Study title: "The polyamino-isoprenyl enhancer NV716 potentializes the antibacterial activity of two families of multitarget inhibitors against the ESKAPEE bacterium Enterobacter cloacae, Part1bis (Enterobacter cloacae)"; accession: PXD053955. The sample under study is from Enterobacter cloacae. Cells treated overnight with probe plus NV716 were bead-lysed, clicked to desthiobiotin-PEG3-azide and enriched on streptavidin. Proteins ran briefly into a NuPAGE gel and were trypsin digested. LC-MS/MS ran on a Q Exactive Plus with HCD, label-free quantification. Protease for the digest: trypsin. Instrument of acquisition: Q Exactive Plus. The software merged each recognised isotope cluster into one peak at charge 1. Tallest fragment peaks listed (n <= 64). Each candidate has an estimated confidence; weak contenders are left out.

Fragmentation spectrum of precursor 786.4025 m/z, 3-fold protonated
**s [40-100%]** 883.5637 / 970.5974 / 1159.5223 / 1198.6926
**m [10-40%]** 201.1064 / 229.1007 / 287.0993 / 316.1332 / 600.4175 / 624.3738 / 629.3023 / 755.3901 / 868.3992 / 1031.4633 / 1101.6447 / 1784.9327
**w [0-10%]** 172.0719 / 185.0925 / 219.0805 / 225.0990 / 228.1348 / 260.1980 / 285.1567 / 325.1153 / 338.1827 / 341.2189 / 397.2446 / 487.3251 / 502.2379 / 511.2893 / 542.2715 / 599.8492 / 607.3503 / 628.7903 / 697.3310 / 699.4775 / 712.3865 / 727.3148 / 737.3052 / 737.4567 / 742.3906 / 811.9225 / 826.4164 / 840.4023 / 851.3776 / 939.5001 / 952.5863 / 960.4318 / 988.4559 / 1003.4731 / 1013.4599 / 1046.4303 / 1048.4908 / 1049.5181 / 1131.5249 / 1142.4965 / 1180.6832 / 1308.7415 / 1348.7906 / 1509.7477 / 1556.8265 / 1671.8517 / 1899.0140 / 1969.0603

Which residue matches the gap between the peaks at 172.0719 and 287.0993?
They sit 115.0274 apart, and that matches aspartate (D) (residue mass 115.0269).

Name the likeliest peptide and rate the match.
GNDMISHLYQPMSPSVLNLIK [0.99]

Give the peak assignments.
m/z 883.5637: y8
m/z 970.5974: y9
m/z 1198.6926: y11
m/z 1159.5223: b10
m/z 1031.4633: b9
m/z 868.3992: b8
m/z 316.1332: internal-PMS
m/z 201.1064: internal-PM-CO
m/z 287.0993: b3
m/z 1101.6447: y10
m/z 229.1007: internal-PM
m/z 624.3738: internal-PSVLNL
m/z 338.1827: internal-ISH
m/z 1142.4965: b10-NH3
m/z 840.4023: a8
m/z 487.3251: y4
m/z 599.8492: y11^2
m/z 1013.4599: b9-H2O
m/z 1049.5181: b19^2
m/z 1180.6832: y11-H2O
m/z 1003.4731: a9
m/z 699.4775: y6
m/z 1308.7415: y12-H2O
m/z 952.5863: y9-H2O
m/z 1131.5249: a10
m/z 542.2715: internal-HLYQ
m/z 737.3052: b7-H2O
m/z 172.0719: b2
m/z 628.7903: b11^2
m/z 851.3776: b8-NH3
m/z 397.2446: internal-PSVL
m/z 511.2893: internal-PSVLN
m/z 185.0925: internal-SP
m/z 219.0805: internal-MS
m/z 341.2189: internal-LNL
m/z 225.0990: internal-SH
m/z 228.1348: internal-LN
m/z 260.1980: y2

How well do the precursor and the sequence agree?
The m/z calculates to 786.4046, so the error is -2.7 ppm.

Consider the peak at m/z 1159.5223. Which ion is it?
At m/z 1159.5223 the ion is b10, which denotes the first 10 residues (GNDMISHLYQ), charge 1+.

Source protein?
Phosphoenolpyruvate-protein phosphotransferase (TUM16652_17300, A0ABD0BP84), residues 466 to 486 (shared; other genes: 5).

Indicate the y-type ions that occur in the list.
y2, y4, y6, y8, y9, y10 and y11.